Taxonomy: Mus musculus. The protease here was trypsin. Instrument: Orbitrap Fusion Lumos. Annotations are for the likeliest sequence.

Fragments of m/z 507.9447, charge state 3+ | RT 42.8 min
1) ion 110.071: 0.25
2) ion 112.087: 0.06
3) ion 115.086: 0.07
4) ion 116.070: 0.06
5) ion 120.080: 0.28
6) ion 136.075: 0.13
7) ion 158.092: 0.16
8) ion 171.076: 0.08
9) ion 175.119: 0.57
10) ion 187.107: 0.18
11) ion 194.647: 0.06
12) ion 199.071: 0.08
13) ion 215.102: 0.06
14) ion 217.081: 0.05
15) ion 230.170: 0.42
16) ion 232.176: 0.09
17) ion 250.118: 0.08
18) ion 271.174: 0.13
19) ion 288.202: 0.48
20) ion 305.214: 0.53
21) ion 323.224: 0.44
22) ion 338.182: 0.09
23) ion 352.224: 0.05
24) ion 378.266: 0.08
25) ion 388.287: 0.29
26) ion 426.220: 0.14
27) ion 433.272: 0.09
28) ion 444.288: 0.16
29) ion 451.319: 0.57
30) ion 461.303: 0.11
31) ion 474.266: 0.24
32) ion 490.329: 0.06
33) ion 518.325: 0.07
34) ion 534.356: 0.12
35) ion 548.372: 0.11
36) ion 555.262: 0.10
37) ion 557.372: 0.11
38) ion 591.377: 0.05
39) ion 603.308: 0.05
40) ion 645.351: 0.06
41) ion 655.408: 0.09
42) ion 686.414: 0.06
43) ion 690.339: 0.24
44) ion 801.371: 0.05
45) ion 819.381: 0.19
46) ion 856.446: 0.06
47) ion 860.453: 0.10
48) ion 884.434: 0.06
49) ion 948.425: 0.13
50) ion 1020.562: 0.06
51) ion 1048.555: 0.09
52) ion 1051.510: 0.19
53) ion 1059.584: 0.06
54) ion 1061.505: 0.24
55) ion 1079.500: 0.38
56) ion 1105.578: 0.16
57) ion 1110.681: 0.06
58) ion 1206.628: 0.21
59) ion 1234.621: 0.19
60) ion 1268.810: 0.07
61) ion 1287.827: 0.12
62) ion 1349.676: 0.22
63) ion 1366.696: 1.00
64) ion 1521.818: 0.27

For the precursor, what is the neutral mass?
The calculation (m/z − 1.00728) × 3 returns 1520.812 Da.

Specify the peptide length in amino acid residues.
Its length is 10 residues.

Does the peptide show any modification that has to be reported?
Yes. Modification list: a TMTpro tag on the N-terminus.

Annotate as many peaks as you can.
immonium R-NH3 112.087
y(1)-NH3 158.092
y(1) 175.119
y(2)-NH3 271.174
y(2) 288.202
whole tag 305.214
b(3) 2+ 352.224
y(4) 474.266
b(2)-NH3 557.372
y(5) 603.308
b(3)-NH3 686.414
y(6) 690.339
y(7)-H2O 801.371
y(7) 819.381
y(8) 948.425
a(6) 1020.562
b(6) 1048.555
y(9) 1061.505
b(7) 1105.578
a(8) 1206.628
b(8) 1234.621
parent 1521.818

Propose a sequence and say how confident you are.
[+304.2071]-RLEESEGELR (99%)